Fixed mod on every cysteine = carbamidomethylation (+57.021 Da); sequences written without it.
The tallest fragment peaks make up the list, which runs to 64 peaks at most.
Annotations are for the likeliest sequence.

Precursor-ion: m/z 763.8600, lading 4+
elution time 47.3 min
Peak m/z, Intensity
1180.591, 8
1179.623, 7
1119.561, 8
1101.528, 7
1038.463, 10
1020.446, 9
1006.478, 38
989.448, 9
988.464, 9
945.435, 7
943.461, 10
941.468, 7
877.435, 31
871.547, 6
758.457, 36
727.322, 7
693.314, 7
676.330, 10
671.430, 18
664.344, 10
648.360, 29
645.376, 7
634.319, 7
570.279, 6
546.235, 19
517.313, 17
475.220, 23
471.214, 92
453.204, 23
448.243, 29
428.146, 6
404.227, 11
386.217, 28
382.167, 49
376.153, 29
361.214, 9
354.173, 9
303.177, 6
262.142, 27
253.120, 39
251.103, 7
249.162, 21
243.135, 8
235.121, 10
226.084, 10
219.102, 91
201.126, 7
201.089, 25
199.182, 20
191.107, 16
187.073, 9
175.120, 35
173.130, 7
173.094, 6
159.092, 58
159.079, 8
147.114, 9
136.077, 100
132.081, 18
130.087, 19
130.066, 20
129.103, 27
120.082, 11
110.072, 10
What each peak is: 147.114: y1+ +K, 262.142: y2+ +D, 361.214: y3+ +V, 448.243: y4+ +S, 648.360: y6+ +SL, 877.435: y8+ +ND, 1006.478: y9+ +E, 1119.561: y10+ +I, 943.461: b8+, 129.103: y1-H2O+, 130.087: y1-NH3+, 988.464: y9-H2O+, 989.448: y9-NH3+, 249.162: a2+, 110.072: H immonium, 136.077: Y immonium, 159.092: W immonium
Best candidate: YLPHHSAHSSQLDADSWIENDSLSVDK via the M+1 peak
Probability correct: 85%
Alternatives: YLPHHSAHSSQ(+0.98)LDADSWIENDSLSVDK [5%]
PTMs: none; Theoretical neutral mass: 3050.4006 Da; Matched intensity: 35%; Cleavages seen: 9 of 26; Source protein: Trafficking protein particle complex subunit 10 (TRAPPC10, P48553); Protein positions: 1167-1193; Taxon: Homo sapiens

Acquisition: The sample is from Homo sapiens. The digestion used trypsin. Acquired with HCD fragmentation.